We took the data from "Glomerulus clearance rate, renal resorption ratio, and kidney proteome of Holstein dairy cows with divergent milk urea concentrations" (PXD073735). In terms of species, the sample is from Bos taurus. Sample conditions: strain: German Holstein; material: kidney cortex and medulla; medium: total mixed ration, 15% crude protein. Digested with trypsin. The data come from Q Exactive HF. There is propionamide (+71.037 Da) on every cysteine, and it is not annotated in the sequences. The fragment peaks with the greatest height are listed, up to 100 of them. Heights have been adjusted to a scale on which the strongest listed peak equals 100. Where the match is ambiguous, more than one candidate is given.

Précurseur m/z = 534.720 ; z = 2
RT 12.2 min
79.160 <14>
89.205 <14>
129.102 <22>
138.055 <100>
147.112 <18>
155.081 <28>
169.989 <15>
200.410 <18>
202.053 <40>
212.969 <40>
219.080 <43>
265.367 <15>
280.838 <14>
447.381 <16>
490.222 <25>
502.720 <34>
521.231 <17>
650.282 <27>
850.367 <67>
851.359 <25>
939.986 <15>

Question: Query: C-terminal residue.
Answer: Residue: lysine (K).

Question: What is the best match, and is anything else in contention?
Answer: AM[Oxidation]AEEMNEK
Estimated confidence: 99%

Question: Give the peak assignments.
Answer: 850.367 = y7, 219.080 = b2, 502.720 = precursor-CH4SO++, 155.081 = b2-CH4SO, 650.282 = y5, 129.102 = y1-H2O, 147.112 = y1, 521.231 = y4

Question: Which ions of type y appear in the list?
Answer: y1, y4, y5 and y7.

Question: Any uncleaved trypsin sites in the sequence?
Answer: It has none.